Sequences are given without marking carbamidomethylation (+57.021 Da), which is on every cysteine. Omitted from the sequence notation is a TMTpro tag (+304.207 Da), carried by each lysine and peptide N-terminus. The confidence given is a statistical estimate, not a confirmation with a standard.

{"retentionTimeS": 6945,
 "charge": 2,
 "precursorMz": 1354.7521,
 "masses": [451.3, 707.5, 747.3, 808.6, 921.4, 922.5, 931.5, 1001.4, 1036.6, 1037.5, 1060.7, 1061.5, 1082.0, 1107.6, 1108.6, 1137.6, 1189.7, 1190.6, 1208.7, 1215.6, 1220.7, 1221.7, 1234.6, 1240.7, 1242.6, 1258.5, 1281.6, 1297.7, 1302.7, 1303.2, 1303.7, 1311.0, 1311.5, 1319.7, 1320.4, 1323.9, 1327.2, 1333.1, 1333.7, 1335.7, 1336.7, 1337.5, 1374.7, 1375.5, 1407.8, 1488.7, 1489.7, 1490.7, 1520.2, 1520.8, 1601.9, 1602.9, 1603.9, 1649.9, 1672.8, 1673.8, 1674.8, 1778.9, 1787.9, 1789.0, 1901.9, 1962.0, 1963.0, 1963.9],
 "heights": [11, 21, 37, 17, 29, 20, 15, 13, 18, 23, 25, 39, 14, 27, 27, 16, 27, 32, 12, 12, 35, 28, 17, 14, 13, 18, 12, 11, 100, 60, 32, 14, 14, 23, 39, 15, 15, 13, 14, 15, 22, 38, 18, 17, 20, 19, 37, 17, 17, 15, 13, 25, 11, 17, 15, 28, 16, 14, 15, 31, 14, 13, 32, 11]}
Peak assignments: 451.3: y1; 707.5: y4; 747.3: b4; 808.6: y5; 921.4: y6; 922.5: y6 iso1; 931.5: b6; 1036.6: y7; 1060.7: b7; 1107.6: y8; 1189.7: b8; 1220.7: y9; 1221.7: y9 iso1; 1302.7: b9; 1335.7: y10; 1488.7: b11; 1601.9: b12; 1672.8: b13; 1787.9: b14; 1962.0: y16
Proposed sequence: DLVDALEELADLADLTGAQK, probability 99%
Chemical formula: C106[13C]14H200N24[15N]4O41 | Precursor error: +4.4 ppm | Explained intensity: 35% | Bond coverage: 13 of 19 | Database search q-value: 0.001 | Species: Streptomyces formicae | Order not shown by the fragments: D1-D4, A5-L6, G17-Q19

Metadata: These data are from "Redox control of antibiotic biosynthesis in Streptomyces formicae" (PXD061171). This one is from Streptomyces formicae. The sample: material: whole-cell biomass; medium: SFM agar; time: 5 days growth. Digestion: trypsin. Fragmentation: CID; instrument: Orbitrap Eclipse. Low-resolution MS/MS; allow 0.5 m/z on fragment masses.